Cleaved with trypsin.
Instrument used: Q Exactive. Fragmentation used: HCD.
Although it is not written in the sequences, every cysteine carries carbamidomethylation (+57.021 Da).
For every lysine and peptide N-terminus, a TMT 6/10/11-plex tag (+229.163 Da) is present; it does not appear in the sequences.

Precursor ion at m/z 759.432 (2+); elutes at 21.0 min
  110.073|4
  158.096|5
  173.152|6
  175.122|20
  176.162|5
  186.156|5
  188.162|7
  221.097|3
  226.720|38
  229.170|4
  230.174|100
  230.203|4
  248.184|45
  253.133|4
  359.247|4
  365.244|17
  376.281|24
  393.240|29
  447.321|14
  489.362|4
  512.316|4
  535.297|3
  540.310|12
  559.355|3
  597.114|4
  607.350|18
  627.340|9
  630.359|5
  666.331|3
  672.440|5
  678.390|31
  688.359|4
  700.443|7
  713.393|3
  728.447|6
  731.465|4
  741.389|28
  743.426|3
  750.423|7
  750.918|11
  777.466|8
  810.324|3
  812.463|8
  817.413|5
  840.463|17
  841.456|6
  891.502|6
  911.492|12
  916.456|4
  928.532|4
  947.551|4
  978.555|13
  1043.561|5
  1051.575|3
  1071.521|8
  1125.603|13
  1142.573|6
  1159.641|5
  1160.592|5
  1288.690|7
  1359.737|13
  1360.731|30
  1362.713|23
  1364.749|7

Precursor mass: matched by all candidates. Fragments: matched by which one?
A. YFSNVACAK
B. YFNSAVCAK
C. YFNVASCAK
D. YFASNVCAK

Candidate A.

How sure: almost certain, 99%
Peaks accounted for: 230.174 -> tag ion, 359.247 -> y1-NH3, 365.244 -> a1, 376.281 -> y1, 393.240 -> b1, 447.321 -> y2, 512.316 -> a2, 540.310 -> b2, 607.350 -> y3, 627.340 -> b3, 678.390 -> y4, 713.393 -> a4, 741.389 -> b4, 750.423 -> prec-H2O²⁺, 750.918 -> prec-NH3²⁺, 777.466 -> y5, 812.463 -> a5, 840.463 -> b5, 841.456 -> b5 13C, 891.502 -> y6, 911.492 -> b6, 978.555 -> y7, 1071.521 -> b7, 1125.603 -> y8, 1142.573 -> b8